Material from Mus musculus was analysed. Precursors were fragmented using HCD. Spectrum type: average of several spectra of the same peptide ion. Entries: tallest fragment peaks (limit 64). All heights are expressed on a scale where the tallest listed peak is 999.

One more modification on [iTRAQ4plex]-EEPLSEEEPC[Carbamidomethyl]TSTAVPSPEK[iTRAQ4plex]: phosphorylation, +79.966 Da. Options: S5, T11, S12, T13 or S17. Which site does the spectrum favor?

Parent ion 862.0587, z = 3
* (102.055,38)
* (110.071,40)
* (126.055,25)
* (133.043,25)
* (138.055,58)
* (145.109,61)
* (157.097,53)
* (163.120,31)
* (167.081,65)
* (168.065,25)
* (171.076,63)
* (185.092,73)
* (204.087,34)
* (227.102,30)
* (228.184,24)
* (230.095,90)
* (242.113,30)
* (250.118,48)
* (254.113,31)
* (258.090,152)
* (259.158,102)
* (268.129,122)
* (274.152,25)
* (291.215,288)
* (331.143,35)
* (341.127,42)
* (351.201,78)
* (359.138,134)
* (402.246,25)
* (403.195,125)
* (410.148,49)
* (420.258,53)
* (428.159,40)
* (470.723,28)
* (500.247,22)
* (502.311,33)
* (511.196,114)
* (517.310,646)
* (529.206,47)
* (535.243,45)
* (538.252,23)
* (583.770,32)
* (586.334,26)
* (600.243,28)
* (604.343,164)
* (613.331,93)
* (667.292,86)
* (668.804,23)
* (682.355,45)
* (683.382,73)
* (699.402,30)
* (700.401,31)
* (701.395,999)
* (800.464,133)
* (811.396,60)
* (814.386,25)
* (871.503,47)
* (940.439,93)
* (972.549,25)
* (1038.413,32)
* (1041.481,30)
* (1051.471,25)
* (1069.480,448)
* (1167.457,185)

The modification is placed on S5, which gives [iTRAQ4plex]-EEPLS[Phospho]EEEPC[Carbamidomethyl]TSTAVPSPEK[iTRAQ4plex]. With the modification on S5 there is a fit to b(7) at 1038.413 and b(8) at 1167.457; with it on T11 there is not. Placement on S5 fits b(7) at 1038.413 and b(8) at 1167.457; placement on S12 does not. Localization to S5 is in line with y(8) at 972.549, b(7) at 1038.413 and b(8) at 1167.457; localization to T13 is not.

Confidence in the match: very strong
Identified fragments: y(1) (291.215); y(2) (420.258); y(3) (517.310); y(3)^2 (259.158); y(4) (604.343); y(5) (701.395); y(5)^2 (351.201); y(6) (800.464); y(7) (871.503); y(8) (972.549); b(1) (274.152); b(2) (403.195); b(3) (500.247); b(4) (613.331); b(7) (1038.413); b(8) (1167.457); y(2)-H2O (402.246); y(4)-H2O (586.334); y(5)-H2O (683.382); b(5)-H3PO4 (682.355); b(6)-H3PO4 (811.396); b(7)-H3PO4 (940.439); b(8)-H3PO4 (1069.480); internal PS-CO (157.097); internal PS-H2O (167.081); internal PS (185.092); internal EP (227.102); internal PC[Carbamidomethyl]-CO (230.095); internal PC[Carbamidomethyl] (258.090); internal PC[Carbamidomethyl]T-H2O (341.127); internal PC[Carbamidomethyl]T (359.138); imm(E) (102.055); imm(C(cam)) (133.043); cleaved tag (145.109)